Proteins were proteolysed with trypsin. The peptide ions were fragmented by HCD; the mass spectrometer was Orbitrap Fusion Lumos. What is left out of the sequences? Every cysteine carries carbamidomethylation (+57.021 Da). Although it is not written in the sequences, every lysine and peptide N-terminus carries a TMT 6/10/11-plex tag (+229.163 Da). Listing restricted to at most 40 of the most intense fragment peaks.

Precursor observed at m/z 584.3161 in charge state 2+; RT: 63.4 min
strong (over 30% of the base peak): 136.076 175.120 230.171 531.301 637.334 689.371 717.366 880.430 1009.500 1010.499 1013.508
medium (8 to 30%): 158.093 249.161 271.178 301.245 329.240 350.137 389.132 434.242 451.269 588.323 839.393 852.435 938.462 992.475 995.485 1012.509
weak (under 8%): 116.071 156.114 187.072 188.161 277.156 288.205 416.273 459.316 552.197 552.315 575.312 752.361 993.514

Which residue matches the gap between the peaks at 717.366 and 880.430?
Subtraction gives 163.064, which matches the residue mass of tyrosine (Y) (163.063).

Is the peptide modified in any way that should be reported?
No, none.

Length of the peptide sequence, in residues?
A total of 8 residues.

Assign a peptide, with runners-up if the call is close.
- VSDGEYIR (confidence 0.99)

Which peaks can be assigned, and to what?
y(1) 175.12, y(2) 288.21, y(3) 451.27, y(5) 637.33, y(6) 752.36, y(7) 839.39, b(1) 329.24, b(2) 416.27, b(3) 531.30, b(4) 588.32, b(5) 717.37, b(6) 880.43, b(7) 993.51, y(1)-NH3 158.09, y(2)-NH3 271.18, y(3)-NH3 434.24, a(1) 301.25, a(5) 689.37, a(6) 852.44, parent-H2O++ 575.31, internal GE 187.07, internal YI-CO 249.16, internal YI 277.16, internal GEY 350.14, internal SDGE 389.13, immonium Y 136.08, cleaved tag 230.17

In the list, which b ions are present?
b1, b2, b3, b4, b5, b6 and b7.